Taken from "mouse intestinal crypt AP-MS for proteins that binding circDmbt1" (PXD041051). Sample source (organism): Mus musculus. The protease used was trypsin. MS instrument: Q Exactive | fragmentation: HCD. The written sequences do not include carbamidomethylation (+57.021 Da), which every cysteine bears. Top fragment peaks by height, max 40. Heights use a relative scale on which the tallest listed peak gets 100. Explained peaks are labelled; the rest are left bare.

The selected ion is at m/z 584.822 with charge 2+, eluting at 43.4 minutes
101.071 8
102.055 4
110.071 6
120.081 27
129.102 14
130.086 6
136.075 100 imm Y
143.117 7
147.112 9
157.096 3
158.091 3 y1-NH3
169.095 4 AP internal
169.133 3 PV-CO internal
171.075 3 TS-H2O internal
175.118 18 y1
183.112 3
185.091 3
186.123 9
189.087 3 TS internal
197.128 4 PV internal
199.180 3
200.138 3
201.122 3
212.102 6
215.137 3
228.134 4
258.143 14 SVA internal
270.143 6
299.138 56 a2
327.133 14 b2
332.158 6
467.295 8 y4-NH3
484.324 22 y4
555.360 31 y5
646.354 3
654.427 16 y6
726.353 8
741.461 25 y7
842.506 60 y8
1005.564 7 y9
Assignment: YYTSVAPVLR - 0.99
Intensity explained: 73%
Taxon: Mus musculus
Neutral mass: 1167.629 Da
Termini: one end was not made by the enzyme
Order not shown by the fragments: P7-L9